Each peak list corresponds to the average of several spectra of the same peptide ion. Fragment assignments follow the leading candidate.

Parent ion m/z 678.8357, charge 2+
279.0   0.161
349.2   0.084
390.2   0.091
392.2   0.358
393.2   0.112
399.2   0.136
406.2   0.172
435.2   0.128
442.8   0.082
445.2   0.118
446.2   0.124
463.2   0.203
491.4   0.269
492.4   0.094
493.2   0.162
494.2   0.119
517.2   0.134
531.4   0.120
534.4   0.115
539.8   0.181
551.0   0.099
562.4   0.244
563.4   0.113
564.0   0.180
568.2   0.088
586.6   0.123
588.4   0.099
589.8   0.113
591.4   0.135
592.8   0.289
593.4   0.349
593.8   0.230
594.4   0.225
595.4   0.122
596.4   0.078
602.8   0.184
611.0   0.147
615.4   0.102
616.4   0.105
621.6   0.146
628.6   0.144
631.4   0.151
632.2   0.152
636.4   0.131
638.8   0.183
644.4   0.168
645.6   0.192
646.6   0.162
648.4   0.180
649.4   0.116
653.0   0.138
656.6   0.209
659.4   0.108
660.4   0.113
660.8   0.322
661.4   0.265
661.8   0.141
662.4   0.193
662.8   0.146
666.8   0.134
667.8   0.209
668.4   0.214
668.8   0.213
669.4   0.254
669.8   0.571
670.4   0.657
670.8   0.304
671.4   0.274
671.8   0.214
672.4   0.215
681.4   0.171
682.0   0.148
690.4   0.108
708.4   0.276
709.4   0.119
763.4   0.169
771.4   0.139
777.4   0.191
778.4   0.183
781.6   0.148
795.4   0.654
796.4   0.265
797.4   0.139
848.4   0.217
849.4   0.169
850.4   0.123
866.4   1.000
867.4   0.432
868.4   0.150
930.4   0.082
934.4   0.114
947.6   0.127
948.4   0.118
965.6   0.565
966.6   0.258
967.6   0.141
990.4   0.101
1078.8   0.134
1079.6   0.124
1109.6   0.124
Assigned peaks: 349.2: y3+ +TTK, 406.2: y4+ +G, 594.4: y6+ +TS, 708.4: y7+ +N, 795.4: y8+ +S, 866.4: y9+ +A, 965.6: y10+ +V, 392.2: b3+ +YDI, 491.4: b4+ +V, 562.4: b5+ +A, 763.4: b7+ +SN, 1109.6: b11+, 690.4: y7-H2O+, 777.4: y8-H2O+, 631.4: b6-H2O+, 534.4: a5+, 669.8: prec-H2O++, 393.2: b3+ iso1, 492.4: b4+ iso1, 563.4: b5+ iso1, 709.4: y7+ iso1, 796.4: y8+ iso1, 867.4: y9+ iso1, 966.6: y10+ iso1
Assignment: YDIVASNTSGTTK
ID confidence: high
Theoretical neutral mass: 1355.6569 Da
Share of listed intensity explained: 35%

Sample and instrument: The sample material stems from Danio rerio. For these spectra the fragmentation method was CID. Expect fragment mass errors of up to 0.5 m/z.